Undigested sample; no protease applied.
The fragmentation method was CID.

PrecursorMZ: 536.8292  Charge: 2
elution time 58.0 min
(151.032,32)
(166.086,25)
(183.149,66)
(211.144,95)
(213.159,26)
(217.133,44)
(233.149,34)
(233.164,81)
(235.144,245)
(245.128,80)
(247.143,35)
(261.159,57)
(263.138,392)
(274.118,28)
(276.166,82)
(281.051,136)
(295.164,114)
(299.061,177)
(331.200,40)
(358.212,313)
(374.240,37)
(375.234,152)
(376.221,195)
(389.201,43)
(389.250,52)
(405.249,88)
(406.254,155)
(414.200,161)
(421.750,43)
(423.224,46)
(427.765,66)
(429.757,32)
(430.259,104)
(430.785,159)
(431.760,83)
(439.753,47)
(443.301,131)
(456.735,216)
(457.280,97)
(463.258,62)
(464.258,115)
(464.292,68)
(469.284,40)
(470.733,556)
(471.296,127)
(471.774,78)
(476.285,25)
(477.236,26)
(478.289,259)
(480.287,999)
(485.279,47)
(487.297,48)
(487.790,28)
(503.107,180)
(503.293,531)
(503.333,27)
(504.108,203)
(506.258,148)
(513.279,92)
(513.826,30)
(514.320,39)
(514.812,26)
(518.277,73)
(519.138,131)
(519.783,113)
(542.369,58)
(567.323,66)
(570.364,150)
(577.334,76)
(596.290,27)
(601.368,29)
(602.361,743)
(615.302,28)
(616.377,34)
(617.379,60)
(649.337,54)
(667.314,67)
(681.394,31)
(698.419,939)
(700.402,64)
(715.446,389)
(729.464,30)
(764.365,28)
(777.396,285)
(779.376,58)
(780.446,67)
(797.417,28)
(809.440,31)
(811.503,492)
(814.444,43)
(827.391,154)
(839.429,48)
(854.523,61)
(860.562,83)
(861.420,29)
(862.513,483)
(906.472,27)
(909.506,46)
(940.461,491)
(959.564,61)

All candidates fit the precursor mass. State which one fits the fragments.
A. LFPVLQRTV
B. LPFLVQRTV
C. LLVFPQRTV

Option B: LPFLVQRTV. b and y ions matched in the spectrum: 14 for A, 16 for B and 9 for C.

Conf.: confident
Peak identities: 375.234 [y3] | 503.293 [y4] | 602.361 [y5] | 715.446 [y6] | 862.513 [y7] | 431.760 [y7²⁺] | 959.564 [y8] | 480.287 [y8²⁺] | 211.144 [b2] | 358.212 [b3] | 471.296 [b4] | 570.364 [b5] | 698.419 [b6] | 854.523 [b7] | 427.765 [b7²⁺] | 478.289 [b8²⁺] | 485.279 [y4-H2O] | 471.774 [y8-NH3²⁺] | 681.394 [b6-NH3] | 469.284 [b8-H2O²⁺] | 183.149 [a2] | 443.301 [a4] | 542.369 [a5] | 213.159 [int LV] | 217.133 [int PF-CO] | 233.164 [int FL-CO] | 245.128 [int PF] | 261.159 [int FL] | 457.280 [int PFLV]
Likely also present: VYLPNINKI/2 at m/z 537.32, with 263.138 [b2] | 374.240 [y3] | 376.221 [b3] | 601.368 [y5] | 700.402 [b6] | 811.503 [y7] | 814.444 [b7]